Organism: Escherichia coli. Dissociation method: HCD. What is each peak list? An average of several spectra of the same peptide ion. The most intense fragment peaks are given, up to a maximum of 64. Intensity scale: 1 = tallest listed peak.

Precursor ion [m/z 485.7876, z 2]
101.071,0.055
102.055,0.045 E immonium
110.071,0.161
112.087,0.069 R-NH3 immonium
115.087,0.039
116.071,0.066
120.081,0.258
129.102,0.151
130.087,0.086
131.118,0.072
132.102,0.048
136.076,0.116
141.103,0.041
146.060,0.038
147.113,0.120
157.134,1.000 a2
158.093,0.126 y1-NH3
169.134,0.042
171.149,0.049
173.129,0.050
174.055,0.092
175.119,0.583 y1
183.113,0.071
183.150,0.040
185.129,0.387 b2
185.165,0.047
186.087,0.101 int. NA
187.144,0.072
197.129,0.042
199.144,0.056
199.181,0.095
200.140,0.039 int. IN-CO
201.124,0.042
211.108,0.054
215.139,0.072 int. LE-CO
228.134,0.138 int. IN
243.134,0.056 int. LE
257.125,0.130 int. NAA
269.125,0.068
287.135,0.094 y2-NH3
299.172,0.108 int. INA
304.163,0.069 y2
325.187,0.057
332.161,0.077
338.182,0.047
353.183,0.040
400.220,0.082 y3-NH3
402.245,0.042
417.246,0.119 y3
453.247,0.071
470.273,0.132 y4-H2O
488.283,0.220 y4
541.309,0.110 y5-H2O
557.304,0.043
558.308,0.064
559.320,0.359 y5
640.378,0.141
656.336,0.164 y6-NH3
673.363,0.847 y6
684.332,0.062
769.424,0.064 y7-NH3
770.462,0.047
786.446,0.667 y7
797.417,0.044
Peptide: AIINAALER (prob. 99%)
Formula: C42H75N13O13 | Intensity explained: 67% | Bonds covered: 7 of 8 | Protein: Gamma-glutamyl-gamma-aminobutyrate hydrolase PuuD (puuD, P76038) | Protein's organism: Escherichia coli | Residues whose order the peaks leave open: A1-I2